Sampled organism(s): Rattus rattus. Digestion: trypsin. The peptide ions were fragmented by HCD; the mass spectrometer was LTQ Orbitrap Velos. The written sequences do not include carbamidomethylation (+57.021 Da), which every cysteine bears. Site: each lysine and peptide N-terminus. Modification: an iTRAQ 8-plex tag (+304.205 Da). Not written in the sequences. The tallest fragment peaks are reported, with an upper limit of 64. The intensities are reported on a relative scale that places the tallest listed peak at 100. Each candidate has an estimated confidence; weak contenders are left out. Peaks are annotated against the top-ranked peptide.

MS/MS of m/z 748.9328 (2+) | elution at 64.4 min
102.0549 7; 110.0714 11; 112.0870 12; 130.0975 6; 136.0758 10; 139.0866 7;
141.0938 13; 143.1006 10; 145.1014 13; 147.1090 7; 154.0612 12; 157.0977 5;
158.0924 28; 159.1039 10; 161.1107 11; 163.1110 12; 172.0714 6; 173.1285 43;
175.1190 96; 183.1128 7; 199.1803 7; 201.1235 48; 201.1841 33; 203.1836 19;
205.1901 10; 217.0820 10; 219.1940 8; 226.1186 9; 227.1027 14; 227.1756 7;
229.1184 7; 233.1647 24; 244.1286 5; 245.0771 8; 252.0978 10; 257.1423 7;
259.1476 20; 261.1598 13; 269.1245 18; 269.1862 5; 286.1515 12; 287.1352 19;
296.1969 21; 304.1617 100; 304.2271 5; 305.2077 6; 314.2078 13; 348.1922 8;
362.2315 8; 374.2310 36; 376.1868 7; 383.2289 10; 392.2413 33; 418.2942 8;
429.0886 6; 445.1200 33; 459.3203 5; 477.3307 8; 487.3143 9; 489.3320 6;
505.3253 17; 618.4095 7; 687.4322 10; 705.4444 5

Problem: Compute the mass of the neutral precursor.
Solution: M = (m/z − 1.00728) × 2 = 1495.851 Da.

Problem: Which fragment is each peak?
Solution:
y1	175.1190
y2	304.1617
b1	392.2413
b2	505.3253
b3	618.4095
b4	705.4444
y1-NH3	158.0924
y2-H2O	286.1515
y2-NH3	287.1352
b2-H2O	487.3143
b4-H2O	687.4322
a2	477.3307
int(LLS-H2O)	296.1969
int(LLS)	314.2078
int(SLF)	348.1922
int(FLD)	376.1868
immonium E	102.0549
immonium R-NH3	112.0870
tag ion	305.2077

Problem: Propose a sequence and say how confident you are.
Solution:
1) SLLSLFLDER (high)

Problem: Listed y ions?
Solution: y1 and y2.

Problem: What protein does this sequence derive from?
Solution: dolichol kinase (Dolk, D3ZLM6, Rattus norvegicus), residues 388 to 397.

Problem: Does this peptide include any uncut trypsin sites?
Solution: No missed sites.